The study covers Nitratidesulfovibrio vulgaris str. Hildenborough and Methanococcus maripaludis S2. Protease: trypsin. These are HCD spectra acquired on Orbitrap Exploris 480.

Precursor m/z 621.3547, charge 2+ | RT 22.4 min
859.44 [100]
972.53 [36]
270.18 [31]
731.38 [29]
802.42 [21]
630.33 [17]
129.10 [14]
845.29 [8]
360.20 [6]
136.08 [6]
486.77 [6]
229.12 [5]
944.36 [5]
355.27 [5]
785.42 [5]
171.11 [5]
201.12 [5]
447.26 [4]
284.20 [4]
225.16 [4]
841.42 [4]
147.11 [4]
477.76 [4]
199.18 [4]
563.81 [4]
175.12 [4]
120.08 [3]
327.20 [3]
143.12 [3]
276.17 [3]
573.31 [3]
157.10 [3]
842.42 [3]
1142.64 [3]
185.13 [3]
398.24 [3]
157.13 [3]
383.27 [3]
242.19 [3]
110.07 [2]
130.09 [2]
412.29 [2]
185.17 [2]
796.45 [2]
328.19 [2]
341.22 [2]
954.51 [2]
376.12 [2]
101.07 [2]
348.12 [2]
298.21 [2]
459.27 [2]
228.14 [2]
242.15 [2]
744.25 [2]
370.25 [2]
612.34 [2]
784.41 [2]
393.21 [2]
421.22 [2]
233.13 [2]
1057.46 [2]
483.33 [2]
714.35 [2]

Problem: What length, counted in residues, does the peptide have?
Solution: The peptide is 13 residues long.

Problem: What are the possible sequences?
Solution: {"VGILGATGNVGQR": 0.99}

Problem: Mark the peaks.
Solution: {"immonium Q": 101.07, "a2+": 129.10, "int(GI-CO)": 143.12, "b2+": 157.10, "int(GI)": 171.11, "y1+": 175.12, "int(LGA)": 242.15, "a3+": 242.19, "b3+": 270.18, "int(GIL)": 284.20, "int(GILG)": 341.22, "a4+": 355.27, "y3+": 360.20, "b4+": 383.27, "y9-H2O++": 421.22, "y4+": 459.27, "y10-H2O++": 477.76, "y10++": 486.77, "y5+": 573.31, "precursor-H2O++": 612.34, "y6+": 630.33, "y7-NH3+": 714.35, "y7+": 731.38, "y8-H2O+": 784.41, "y8+": 802.42, "y9-H2O+": 841.42, "y9-NH3+": 842.42, "y9+": 859.44, "y10-H2O+": 954.51, "y10+": 972.53}

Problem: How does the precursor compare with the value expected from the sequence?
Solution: The expected m/z is 621.3517, making the error +4.9 ppm.

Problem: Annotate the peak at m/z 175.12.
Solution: The peak at m/z 175.12 is assigned to y1+, which represents the last residue (R), charge 1+.

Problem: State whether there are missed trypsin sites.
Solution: Missed sites: 0.

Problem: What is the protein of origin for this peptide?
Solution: Aspartate-semialdehyde dehydrogenase (asd, Q6LXG0, Methanococcus maripaludis), residues 5 to 17.